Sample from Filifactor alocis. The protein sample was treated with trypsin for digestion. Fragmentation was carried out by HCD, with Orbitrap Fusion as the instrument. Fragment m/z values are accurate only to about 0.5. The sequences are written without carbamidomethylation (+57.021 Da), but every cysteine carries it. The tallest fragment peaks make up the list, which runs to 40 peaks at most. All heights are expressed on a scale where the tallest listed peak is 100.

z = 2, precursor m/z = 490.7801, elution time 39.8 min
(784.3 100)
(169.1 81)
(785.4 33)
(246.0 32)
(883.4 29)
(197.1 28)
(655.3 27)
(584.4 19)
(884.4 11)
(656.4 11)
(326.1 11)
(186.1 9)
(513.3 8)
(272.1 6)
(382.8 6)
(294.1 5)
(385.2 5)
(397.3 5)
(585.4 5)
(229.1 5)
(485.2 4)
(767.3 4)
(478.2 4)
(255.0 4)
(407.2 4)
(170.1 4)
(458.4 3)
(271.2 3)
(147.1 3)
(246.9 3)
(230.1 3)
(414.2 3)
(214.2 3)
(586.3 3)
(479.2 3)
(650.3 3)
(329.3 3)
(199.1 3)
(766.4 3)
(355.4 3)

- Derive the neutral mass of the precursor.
  The value is 979.546 Da, the product of (m/z − 1.00728) and 2.

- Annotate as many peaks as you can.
  272.1 [y2]; 385.2 [y3]; 513.3 [y4]; 584.4 [y5]; 655.3 [y6]; 784.3 [y7]; 883.4 [y8]; 197.1 [b2]; 326.1 [b3]; 397.3 [b4]; 255.0 [y2-NH3]; 766.4 [y7-H2O]; 767.3 [y7-NH3]; 169.1 [a2]; 585.4 [y5 M+1]; 656.4 [y6 M+1]; 785.4 [y7 M+1]; 884.4 [y8 M+1]

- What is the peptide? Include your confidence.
  PVEAAQLPR (near certain, 99%)

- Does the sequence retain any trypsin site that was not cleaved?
  The peptide contains none.